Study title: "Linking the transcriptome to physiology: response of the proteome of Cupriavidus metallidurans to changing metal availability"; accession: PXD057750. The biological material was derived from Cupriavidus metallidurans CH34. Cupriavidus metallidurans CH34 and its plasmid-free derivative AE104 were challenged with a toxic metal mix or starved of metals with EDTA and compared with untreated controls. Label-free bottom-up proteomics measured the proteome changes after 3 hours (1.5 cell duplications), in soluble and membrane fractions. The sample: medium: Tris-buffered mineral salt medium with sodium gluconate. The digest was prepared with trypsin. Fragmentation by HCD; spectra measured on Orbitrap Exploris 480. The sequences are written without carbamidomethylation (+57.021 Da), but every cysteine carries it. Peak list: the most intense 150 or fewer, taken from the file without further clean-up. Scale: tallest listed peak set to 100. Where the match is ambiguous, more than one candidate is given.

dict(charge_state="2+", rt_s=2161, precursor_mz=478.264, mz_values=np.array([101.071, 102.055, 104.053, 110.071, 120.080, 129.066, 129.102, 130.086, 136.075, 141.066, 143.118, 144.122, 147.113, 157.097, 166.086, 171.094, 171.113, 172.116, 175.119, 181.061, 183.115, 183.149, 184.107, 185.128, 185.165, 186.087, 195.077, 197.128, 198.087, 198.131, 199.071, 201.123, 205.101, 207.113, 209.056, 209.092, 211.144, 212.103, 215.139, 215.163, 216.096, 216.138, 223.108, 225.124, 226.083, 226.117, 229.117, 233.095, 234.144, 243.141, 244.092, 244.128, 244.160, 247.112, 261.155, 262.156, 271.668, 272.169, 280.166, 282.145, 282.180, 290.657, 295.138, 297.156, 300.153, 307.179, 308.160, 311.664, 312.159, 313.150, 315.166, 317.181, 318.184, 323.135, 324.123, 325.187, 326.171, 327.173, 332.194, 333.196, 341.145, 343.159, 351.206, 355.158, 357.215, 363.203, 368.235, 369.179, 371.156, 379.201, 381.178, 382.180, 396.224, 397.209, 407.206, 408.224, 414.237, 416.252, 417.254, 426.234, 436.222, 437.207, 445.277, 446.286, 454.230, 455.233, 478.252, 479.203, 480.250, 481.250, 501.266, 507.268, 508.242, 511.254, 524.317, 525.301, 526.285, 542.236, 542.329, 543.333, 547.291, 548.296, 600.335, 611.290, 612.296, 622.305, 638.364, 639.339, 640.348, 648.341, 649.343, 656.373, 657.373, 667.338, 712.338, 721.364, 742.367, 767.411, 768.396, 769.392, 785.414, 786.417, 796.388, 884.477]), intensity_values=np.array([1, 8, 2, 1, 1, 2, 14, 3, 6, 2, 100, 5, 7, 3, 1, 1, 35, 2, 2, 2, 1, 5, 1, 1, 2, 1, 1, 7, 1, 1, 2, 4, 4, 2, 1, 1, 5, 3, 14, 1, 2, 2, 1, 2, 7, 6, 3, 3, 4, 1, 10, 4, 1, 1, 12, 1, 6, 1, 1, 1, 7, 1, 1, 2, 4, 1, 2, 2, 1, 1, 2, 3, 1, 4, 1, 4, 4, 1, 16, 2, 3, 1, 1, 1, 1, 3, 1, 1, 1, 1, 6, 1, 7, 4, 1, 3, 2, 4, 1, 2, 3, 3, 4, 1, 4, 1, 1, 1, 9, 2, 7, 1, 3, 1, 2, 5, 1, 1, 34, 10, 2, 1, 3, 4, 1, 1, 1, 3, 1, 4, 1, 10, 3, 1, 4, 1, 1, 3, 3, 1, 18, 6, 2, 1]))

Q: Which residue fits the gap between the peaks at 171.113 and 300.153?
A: Between the peaks lies a gap of 129.040, matching glutamate (E), for which the residue mass is 129.043.

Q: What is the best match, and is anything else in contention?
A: AVENPLANK [99%]

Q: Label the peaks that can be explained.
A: 147.113 (y1) | 261.155 (y2) | 332.194 (y3) | 445.277 (y4) | 542.329 (y5) | 271.668 (y5²⁺) | 656.373 (y6) | 785.414 (y7) | 884.477 (y8) | 171.113 (b2) | 300.153 (b3) | 511.254 (b5) | 129.102 (y1-H2O) | 130.086 (y1-NH3) | 244.128 (y2-NH3) | 315.166 (y3-NH3) | 525.301 (y5-NH3) | 767.411 (y7-H2O) | 282.145 (b3-H2O) | 143.118 (a2) | 183.149 (int. PL-CO) | 184.107 (int. NP-CO) | 185.128 (int. LA) | 186.087 (int. AN) | 201.123 (int. VE-CO) | 211.144 (int. PL) | 212.103 (int. NP) | 216.096 (int. EN-CO) | 226.083 (int. EN-H2O) | 229.117 (int. VE) | 244.092 (int. EN) | 282.180 (int. PLA) | 323.135 (int. ENP-H2O) | 325.187 (int. NPL) | 341.145 (int. ENP) | 343.159 (int. VEN) | 396.224 (int. NPLA) | 454.230 (int. ENPL) | 102.055 (E immonium) | 144.122 (a2 iso1) | 172.116 (b2 iso1) | 262.156 (y2 iso1) | 272.169 (y5²⁺ iso1) | 333.196 (y3 iso1) | 455.233 (int. ENPL iso1) | 543.333 (y5 iso1) | 657.373 (y6 iso1) | 786.417 (y7 iso1)
Further peaks fit a co-eluting peptide: ELTMVM(+15.99)SK, charge 2, m/z 477.74; its peaks: 234.144 (y2) | 381.178 (y3) | 480.250 (y4) | 611.290 (y5) | 712.338 (y6)